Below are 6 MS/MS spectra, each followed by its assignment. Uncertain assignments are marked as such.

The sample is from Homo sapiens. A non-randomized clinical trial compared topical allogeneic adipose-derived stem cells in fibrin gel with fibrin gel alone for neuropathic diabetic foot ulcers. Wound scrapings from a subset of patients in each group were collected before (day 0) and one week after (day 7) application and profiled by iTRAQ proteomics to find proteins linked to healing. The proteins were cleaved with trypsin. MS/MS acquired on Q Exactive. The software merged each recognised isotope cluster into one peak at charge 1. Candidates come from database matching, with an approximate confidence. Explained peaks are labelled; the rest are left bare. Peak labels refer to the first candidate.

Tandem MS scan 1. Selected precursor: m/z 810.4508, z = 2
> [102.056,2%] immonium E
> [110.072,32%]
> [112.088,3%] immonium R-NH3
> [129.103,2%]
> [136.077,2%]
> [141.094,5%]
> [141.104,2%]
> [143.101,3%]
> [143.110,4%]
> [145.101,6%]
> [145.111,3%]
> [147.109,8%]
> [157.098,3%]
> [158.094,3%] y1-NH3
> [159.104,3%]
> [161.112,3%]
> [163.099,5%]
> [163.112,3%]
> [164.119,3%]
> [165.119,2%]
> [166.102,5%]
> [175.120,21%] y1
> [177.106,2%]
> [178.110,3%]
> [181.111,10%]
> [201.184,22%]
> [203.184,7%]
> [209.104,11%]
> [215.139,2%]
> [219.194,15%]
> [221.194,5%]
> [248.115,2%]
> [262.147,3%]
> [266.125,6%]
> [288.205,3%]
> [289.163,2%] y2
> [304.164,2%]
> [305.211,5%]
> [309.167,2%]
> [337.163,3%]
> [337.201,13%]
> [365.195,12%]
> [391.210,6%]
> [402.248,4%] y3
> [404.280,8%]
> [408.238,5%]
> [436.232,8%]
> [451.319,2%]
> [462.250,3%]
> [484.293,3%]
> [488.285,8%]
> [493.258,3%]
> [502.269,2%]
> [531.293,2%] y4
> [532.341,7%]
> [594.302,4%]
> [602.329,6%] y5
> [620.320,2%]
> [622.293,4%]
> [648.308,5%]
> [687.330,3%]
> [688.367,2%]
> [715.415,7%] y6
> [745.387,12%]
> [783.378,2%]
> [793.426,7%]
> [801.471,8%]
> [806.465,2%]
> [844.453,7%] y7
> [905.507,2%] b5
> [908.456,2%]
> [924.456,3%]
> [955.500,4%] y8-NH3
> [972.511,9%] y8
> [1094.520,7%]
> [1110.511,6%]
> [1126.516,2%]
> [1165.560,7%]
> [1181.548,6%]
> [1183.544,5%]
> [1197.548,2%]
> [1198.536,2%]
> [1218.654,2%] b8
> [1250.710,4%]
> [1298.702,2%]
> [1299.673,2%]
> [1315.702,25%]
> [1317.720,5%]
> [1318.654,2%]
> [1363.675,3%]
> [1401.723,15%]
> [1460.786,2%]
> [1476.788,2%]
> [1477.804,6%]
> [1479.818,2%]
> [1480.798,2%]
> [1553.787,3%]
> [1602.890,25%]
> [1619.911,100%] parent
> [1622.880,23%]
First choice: NTK[iTRAQ8plex]QEIAEINR
Chance of being right: 90%
Residues whose order the peaks leave open: N1-K3

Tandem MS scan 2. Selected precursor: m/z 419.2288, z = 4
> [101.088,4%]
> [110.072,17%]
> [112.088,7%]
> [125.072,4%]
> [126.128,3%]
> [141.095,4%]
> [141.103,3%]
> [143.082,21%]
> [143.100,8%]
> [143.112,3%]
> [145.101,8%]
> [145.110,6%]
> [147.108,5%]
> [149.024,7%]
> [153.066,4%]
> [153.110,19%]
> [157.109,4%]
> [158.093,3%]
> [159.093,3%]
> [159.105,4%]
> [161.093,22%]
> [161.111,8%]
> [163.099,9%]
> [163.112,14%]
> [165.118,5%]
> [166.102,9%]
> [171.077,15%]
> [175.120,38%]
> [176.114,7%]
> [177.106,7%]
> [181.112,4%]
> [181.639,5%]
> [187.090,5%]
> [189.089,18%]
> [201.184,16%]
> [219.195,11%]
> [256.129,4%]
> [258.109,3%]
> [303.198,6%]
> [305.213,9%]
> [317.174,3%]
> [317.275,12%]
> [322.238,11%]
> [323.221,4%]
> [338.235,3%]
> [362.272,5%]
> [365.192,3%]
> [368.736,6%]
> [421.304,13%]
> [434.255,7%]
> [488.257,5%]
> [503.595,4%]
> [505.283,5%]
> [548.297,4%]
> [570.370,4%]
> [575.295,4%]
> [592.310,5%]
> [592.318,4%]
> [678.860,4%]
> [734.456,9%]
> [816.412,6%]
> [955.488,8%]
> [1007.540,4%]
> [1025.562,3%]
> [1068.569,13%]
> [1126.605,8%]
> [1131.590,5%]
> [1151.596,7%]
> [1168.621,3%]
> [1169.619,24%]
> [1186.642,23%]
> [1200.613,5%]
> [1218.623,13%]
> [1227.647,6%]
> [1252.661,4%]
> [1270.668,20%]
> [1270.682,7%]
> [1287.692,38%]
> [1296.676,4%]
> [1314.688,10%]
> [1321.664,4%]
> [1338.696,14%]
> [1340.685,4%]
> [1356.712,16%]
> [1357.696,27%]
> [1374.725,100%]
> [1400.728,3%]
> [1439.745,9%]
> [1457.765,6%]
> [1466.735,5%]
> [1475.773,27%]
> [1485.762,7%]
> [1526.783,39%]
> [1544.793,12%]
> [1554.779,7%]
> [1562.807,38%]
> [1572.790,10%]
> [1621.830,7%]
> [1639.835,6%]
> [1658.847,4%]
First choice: no peptide assigned

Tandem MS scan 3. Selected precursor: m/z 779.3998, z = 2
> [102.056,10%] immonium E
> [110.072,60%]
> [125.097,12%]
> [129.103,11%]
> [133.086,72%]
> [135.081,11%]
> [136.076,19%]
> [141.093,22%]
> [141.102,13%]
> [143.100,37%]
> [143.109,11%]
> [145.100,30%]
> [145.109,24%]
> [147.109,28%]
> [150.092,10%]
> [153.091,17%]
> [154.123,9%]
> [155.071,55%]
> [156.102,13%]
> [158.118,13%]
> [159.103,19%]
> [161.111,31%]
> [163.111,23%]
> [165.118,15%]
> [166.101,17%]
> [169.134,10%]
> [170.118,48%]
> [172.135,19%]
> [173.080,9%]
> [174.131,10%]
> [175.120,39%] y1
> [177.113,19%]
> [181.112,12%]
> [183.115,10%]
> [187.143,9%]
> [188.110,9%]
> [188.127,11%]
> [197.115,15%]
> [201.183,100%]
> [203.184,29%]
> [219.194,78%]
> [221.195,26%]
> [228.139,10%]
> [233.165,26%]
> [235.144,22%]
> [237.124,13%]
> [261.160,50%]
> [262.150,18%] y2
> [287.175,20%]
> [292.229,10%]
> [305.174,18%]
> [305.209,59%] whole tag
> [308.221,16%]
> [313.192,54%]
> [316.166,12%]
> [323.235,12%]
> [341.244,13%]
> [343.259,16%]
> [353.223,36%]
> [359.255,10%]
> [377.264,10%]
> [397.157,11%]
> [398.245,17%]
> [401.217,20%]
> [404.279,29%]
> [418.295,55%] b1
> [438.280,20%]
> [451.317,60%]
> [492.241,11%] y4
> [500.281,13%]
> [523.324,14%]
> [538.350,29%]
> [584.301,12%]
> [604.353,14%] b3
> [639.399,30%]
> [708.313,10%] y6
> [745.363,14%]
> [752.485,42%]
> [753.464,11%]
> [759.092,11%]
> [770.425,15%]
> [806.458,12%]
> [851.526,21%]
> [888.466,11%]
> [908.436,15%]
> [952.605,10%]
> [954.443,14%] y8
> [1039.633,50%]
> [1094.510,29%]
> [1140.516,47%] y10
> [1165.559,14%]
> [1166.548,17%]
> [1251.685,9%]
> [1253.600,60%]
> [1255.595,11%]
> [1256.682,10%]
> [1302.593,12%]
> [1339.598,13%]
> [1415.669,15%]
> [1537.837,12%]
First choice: [iTRAQ8plex]-LGEFVSETESR
Chance of being right: 75%

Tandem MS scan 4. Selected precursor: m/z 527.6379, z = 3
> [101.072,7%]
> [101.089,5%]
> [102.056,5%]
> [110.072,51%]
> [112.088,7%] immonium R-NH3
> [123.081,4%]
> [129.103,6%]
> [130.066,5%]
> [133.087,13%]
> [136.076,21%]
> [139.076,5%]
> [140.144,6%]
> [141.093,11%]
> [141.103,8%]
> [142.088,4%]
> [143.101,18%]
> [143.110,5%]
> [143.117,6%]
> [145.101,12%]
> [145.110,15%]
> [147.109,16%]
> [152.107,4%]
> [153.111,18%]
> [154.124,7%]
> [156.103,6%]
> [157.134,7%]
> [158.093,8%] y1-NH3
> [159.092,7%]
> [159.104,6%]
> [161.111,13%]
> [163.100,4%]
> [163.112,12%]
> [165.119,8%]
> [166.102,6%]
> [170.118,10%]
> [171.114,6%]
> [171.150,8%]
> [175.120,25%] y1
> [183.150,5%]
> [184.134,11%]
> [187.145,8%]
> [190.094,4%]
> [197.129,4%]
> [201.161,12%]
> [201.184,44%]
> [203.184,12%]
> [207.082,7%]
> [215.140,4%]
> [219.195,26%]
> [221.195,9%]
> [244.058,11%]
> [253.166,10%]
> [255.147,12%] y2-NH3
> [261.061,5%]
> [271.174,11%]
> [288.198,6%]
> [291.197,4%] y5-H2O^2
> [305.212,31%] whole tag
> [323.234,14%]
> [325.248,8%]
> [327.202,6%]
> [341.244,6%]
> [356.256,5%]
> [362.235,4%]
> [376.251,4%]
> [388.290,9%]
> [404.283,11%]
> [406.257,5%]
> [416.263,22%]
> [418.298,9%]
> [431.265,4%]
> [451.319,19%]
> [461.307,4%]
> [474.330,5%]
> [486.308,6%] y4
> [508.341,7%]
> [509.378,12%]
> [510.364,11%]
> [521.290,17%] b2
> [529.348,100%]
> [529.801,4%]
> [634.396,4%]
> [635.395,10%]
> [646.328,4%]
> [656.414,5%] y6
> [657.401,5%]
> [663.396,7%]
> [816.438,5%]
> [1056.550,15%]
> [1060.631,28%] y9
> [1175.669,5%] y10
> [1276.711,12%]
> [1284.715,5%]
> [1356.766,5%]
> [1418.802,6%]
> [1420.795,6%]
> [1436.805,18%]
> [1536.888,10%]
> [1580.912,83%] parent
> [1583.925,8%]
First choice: [iTRAQ8plex]-TDFTRGILTPR
Chance of being right: 75%

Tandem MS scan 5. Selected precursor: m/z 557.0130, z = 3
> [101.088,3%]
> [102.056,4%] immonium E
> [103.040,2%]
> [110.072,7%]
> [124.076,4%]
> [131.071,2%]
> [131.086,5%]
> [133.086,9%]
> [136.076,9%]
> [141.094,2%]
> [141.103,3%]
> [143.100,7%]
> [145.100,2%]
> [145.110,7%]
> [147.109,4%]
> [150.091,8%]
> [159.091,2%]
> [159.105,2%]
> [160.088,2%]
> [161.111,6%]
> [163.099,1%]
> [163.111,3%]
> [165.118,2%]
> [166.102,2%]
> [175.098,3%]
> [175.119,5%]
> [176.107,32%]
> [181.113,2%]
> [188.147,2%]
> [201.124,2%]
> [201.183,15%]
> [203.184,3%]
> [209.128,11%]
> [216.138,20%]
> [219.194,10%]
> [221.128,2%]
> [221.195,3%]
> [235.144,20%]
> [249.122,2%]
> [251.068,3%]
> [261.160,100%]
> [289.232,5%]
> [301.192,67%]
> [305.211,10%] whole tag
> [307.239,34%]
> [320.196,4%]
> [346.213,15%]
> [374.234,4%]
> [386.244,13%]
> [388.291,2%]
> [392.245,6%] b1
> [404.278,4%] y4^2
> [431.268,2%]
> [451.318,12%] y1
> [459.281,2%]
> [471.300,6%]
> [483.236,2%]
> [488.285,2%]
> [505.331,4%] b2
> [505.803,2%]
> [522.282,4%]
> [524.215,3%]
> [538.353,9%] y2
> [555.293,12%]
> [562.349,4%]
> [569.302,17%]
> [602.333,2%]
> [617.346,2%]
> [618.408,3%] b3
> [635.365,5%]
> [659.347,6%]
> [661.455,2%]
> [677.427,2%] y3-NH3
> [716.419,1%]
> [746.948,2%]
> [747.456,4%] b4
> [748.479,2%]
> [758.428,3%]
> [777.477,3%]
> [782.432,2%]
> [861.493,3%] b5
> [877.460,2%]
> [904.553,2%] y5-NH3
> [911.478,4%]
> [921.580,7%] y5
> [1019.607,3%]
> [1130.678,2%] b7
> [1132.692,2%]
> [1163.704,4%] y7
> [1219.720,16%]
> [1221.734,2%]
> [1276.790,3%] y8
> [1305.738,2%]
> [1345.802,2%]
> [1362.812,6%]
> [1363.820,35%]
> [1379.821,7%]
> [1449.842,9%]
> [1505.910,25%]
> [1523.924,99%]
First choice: [iTRAQ8plex]-SILENLRSK[iTRAQ8plex] with an M+1 precursor
Chance of being right: 85%
Source protein: Fibrinogen beta chain (FGB, P02675)
Position in protein: 200-208
Residues whose order the peaks leave open: L6-R7

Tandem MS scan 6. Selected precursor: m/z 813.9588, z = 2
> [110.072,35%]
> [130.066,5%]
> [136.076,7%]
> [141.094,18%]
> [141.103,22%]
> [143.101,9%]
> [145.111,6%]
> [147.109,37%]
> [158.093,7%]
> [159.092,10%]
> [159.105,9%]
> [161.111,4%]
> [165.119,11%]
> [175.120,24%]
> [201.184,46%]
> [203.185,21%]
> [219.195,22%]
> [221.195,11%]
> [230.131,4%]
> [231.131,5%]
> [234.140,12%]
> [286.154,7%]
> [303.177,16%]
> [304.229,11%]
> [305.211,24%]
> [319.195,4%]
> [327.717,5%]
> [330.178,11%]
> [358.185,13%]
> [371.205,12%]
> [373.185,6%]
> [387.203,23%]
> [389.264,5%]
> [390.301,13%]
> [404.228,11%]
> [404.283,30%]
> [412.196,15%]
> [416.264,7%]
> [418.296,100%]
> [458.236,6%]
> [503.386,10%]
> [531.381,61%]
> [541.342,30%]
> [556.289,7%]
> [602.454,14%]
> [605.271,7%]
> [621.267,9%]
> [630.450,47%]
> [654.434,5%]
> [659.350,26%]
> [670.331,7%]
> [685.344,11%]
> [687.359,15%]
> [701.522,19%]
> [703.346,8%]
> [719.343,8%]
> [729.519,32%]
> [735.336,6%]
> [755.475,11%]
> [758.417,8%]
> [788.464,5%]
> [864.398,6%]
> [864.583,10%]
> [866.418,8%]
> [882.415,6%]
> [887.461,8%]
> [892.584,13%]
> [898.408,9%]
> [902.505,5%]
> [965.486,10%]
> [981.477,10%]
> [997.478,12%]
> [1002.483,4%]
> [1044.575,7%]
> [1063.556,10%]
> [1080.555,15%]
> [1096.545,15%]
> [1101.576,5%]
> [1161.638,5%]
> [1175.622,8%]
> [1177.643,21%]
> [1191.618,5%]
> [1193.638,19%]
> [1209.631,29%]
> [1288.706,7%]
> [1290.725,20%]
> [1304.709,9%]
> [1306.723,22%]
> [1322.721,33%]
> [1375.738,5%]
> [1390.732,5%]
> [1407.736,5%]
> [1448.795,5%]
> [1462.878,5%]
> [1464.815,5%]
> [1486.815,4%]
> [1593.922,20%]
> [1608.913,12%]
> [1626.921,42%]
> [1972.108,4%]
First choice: not identified